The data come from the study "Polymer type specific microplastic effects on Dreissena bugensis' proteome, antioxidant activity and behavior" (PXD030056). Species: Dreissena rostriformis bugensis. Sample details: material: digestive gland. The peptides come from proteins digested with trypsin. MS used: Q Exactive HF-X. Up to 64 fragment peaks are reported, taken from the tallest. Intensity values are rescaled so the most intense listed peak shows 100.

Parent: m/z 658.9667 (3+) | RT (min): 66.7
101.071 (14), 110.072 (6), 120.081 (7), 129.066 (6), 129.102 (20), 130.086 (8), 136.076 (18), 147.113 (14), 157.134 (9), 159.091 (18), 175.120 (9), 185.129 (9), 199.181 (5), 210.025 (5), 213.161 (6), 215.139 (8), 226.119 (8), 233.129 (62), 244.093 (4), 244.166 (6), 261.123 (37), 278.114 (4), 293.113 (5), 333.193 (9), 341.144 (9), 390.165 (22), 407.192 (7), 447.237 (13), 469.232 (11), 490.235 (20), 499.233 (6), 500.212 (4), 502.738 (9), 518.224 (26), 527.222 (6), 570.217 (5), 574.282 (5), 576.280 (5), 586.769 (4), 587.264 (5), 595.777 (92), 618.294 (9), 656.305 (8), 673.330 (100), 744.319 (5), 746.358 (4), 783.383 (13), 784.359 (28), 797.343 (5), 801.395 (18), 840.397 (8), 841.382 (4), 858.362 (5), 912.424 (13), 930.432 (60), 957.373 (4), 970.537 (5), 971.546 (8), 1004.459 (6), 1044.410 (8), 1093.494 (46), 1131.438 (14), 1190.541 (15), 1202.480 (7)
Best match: ILNEWESNDQQQGSGGGR
Confidence: uncertain
Neutral mass: 1973.878 Da
Peak assignments: imm Q (101.07), imm W (159.09), y1 (175.12), a2 (199.18), y6 (490.24), y7 (618.29), y14-H2O 2+ (744.32), y8 (746.36)
Probably mixed in: GAPYEQPENWK (2+, m/z 659.81): b2 (129.07), y1 (147.11), b3 (226.12), y2 (333.19), y3 (447.24), b5 (518.22), y4 (576.28), y5 (673.33), y7 (930.43), y8 (1093.49), y9 (1190.54)